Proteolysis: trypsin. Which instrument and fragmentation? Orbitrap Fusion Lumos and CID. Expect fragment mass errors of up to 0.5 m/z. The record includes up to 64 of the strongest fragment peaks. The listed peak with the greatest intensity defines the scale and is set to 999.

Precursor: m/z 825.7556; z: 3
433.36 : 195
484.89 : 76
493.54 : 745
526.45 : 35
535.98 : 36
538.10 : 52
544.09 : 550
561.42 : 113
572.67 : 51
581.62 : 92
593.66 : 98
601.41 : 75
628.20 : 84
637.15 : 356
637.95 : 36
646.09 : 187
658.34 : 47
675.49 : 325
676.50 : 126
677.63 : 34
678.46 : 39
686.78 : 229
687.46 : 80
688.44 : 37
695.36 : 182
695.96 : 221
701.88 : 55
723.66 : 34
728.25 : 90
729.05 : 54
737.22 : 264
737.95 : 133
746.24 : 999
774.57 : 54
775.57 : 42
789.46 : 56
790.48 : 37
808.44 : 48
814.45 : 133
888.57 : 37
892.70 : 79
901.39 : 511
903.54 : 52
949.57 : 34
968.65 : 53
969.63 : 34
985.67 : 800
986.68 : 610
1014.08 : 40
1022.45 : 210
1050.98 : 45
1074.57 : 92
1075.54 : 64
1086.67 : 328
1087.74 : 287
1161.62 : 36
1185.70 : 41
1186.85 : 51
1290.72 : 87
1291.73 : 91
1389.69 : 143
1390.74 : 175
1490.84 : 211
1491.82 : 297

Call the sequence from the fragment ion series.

With m/z 825.7556 and charge 3+, the precursor has a neutral mass of 2474.245 Da.

The y series goes from the C-terminus, and its starting value is water plus a proton (19.018):
y2 433.36: +414.34 = a gap, perhaps G + K(+229.16)
y3 561.42: +128.06 = Q
y4 675.49: +114.07 = N
y5 774.57: +99.08 = V
y6 888.57: +114.00 = N
y7 985.67: +97.10 = P
y8 1086.67: +101.00 = T
y9 1185.70: +99.03 = V
The whole peptide (MH+) lies 1289.55 above the last y ion, matching an unassigned stretch

b series, N-terminal residue first, counted from a proton (1.007):
b? 601.41: +600.40 = an unassigned stretch
b? 688.44: +87.03 = S
b? 789.46: +101.02 = T
b? 903.54: +114.08 = N
b? 1074.57: +171.03 = a gap, perhaps G + N
b? 1161.62: +87.05 = S
b? 1290.72: +129.10 = E
b? 1389.69: +98.97 = V
b? 1490.84: +101.15 = T

These singly charged ions give only part of the sequence: [600.40 Da]STN[171.03 Da]SEVTPNVNQ[414.34 Da].

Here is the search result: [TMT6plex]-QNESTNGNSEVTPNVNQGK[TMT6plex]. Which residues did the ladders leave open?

[TMT6plex]-QNE accounts for the 600.40 gap (calc. 600.307).
GN accounts for the 171.03 gap (calc. 171.064).
GK[TMT6plex] accounts for the 414.34 gap (calc. 414.279).
The whole peptide comes to 2474.240 Da, against 2474.245 measured.

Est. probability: 0.99
Peak assignments: 433.36 is y2, 493.54 is y7(2+), 544.09 is y8(2+), 561.42 is y3, 581.62 is b9(2+), 593.66 is y9(2+), 601.41 is b3, 637.15 is b10-H2O(2+), 646.09 is b10(2+), 675.49 is y4, 676.50 is y4 M+1, 688.44 is b4, 695.36 is b11(2+), 746.24 is b12(2+), 774.57 is y5, 789.46 is b5, 790.48 is b5 M+1, 888.57 is y6, 901.39 is b15(2+), 903.54 is b6, 968.65 is y7-NH3, 969.63 is y7-NH3 M+1, 985.67 is y7, 986.68 is y7 M+1, 1022.45 is b17(2+), 1074.57 is b8, 1075.54 is b8 M+1, 1086.67 is y8, 1087.74 is y8 M+1, 1161.62 is b9, 1185.70 is y9, 1290.72 is b10, 1389.69 is b11, 1490.84 is b12